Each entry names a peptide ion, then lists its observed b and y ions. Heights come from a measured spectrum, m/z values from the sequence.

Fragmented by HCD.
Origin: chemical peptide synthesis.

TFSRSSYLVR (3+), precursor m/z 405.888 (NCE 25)
Peak: 175.12, Intensity: 4 y1
Peak: 249.12, Intensity: 3 b2
Peak: 274.19, Intensity: 5 y2
Peak: 387.27, Intensity: 7 y3
Peak: 484.27, Intensity: 100 y8²⁺
Peak: 550.33, Intensity: 3 y4
Peak: 557.80, Intensity: 44 y9²⁺
Peak: 666.32, Intensity: 2 b6
Peak: 724.40, Intensity: 2 y6
Peak: 829.38, Intensity: 1 b7

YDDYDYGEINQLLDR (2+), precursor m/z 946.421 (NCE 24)
Peak: 175.12, Intensity: 9 y1
Peak: 279.10, Intensity: 14 b2
Peak: 290.15, Intensity: 20 y2
Peak: 394.12, Intensity: 43 b3
Peak: 403.23, Intensity: 19 y3
Peak: 516.31, Intensity: 14 y4
Peak: 557.19, Intensity: 14 b4
Peak: 610.82, Intensity: 5 y10²⁺
Peak: 644.37, Intensity: 14 y5
Peak: 672.21, Intensity: 32 b5
Peak: 749.86, Intensity: 3 y12²⁺
Peak: 758.42, Intensity: 42 y6
Peak: 835.28, Intensity: 17 b6
Peak: 871.50, Intensity: 33 y7
Peak: 892.30, Intensity: 5 b7
Peak: 1000.54, Intensity: 17 y8
Peak: 1021.34, Intensity: 13 b8
Peak: 1057.56, Intensity: 100 y9
Peak: 1134.43, Intensity: 12 b9
Peak: 1220.63, Intensity: 46 y10
Peak: 1335.65, Intensity: 43 y11
Peak: 1376.53, Intensity: 6 b11
Peak: 1489.61, Intensity: 2 b12
Peak: 1498.72, Intensity: 12 y12
Peak: 1602.70, Intensity: 3 b13
Peak: 1613.74, Intensity: 7 y13

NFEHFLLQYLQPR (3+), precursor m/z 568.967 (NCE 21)
Peak: 175.12, Intensity: 1 y1
Peak: 200.62, Intensity: 2 y3²⁺
Peak: 257.16, Intensity: 8 y4²⁺
Peak: 262.12, Intensity: 7 b2
Peak: 272.17, Intensity: 29 y2
Peak: 338.15, Intensity: 2 b5²⁺
Peak: 338.69, Intensity: 18 y5²⁺
Peak: 394.69, Intensity: 7 b6²⁺
Peak: 400.23, Intensity: 44 y3
Peak: 402.72, Intensity: 20 y6²⁺
Peak: 451.23, Intensity: 18 b7²⁺
Peak: 459.26, Intensity: 8 y7²⁺
Peak: 513.31, Intensity: 62 y4
Peak: 515.26, Intensity: 47 b8²⁺
Peak: 528.22, Intensity: 2 b4
Peak: 596.79, Intensity: 30 b9²⁺
Peak: 653.33, Intensity: 7 b10²⁺
Peak: 657.87, Intensity: 2 y10²⁺
Peak: 675.29, Intensity: 5 b5
Peak: 676.38, Intensity: 100 y5
Peak: 717.36, Intensity: 3 b11²⁺
Peak: 722.39, Intensity: 14 y11²⁺
Peak: 788.37, Intensity: 42 b6
Peak: 795.92, Intensity: 3 y12²⁺
Peak: 804.44, Intensity: 33 y6
Peak: 901.46, Intensity: 32 b7
Peak: 917.52, Intensity: 5 y7
Peak: 1029.52, Intensity: 25 b8
Peak: 1192.58, Intensity: 8 b9
Peak: 1305.66, Intensity: 2 b10

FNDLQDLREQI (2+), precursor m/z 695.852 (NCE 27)
Peak: 262.12, Intensity: 31 b2
Peak: 377.15, Intensity: 72 b3
Peak: 490.23, Intensity: 14 b4
Peak: 545.30, Intensity: 39 y4
Peak: 630.30, Intensity: 17 b10²⁺
Peak: 658.39, Intensity: 31 y5
Peak: 773.42, Intensity: 72 y6
Peak: 901.47, Intensity: 100 y7
Peak: 1014.56, Intensity: 36 y8
Peak: 1129.58, Intensity: 66 y9
Peak: 1131.54, Intensity: 14 b9
Peak: 1243.63, Intensity: 14 y10

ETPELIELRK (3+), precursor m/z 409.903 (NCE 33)
Peak: 147.11, Intensity: 18 y1
Peak: 208.65, Intensity: 14 y3²⁺
Peak: 231.10, Intensity: 7 b2
Peak: 303.21, Intensity: 15 y2
Peak: 328.15, Intensity: 3 b3
Peak: 329.72, Intensity: 11 y5²⁺
Peak: 386.26, Intensity: 11 y6²⁺
Peak: 416.30, Intensity: 71 y3
Peak: 450.78, Intensity: 11 y7²⁺
Peak: 457.19, Intensity: 1 b4
Peak: 499.31, Intensity: 22 y8²⁺
Peak: 541.30, Intensity: 14 b9²⁺
Peak: 545.34, Intensity: 100 y4
Peak: 549.83, Intensity: 1 y9²⁺
Peak: 658.42, Intensity: 70 y5
Peak: 771.51, Intensity: 74 y6

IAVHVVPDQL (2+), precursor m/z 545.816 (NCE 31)
Peak: 132.10, Intensity: 33 y1
Peak: 185.13, Intensity: 11 b2
Peak: 260.16, Intensity: 10 y2
Peak: 310.20, Intensity: 3 b6²⁺
Peak: 416.24, Intensity: 5 b8²⁺
Peak: 421.26, Intensity: 20 b4
Peak: 472.24, Intensity: 25 y4
Peak: 480.27, Intensity: 3 b9²⁺
Peak: 520.32, Intensity: 61 b5
Peak: 619.39, Intensity: 100 b6
Peak: 716.45, Intensity: 5 b7
Peak: 831.47, Intensity: 27 b8
Peak: 959.53, Intensity: 12 b9